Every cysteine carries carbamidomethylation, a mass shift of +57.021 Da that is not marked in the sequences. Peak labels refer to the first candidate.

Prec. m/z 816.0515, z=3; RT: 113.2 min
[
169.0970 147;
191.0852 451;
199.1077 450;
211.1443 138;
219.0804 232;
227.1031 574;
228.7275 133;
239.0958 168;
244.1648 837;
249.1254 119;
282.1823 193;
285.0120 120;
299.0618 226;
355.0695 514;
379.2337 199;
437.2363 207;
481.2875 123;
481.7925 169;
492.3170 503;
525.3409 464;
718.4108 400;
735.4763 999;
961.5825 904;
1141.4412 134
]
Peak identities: 735.48 -> y7 | 961.58 -> y9 | 244.16 -> y2 | 227.10 -> internal-PE | 492.32 -> internal-PLPAI | 525.34 -> y5 | 191.09 -> a2 | 199.11 -> internal-PE-CO | 219.08 -> b2 | 379.23 -> internal-PLPA | 282.18 -> internal-LPA | 169.10 -> internal-AP | 211.14 -> internal-PL | 1141.44 -> b9 | 481.29 -> y9 2+
Peptide matches:
  SMFEDCNKEWSAPEPLPAIPK	0.90
Formula: C109H164N26O34S2; Error: -0.7 ppm; Matched intensity: 76%; Bonds covered: 6 of 20; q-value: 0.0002; From protein: ATP synthase F(0) complex subunit B2, mitochondrial (asb-2, Q19126); Position in protein: 62-82

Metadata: Derived from Caenorhabditis elegans. Sample details: material: whole animals, neuronal proteins labelled by TurboID; genotype: pan-neuronal pkc-1(A160E) gain of function; pan-neuronal TurboID; time: young adult; extract: streptavidin-enriched proteins, total peptides. Digestion of the proteins employed trypsin. Instrument and fragmentation method: Q Exactive HF, HCD.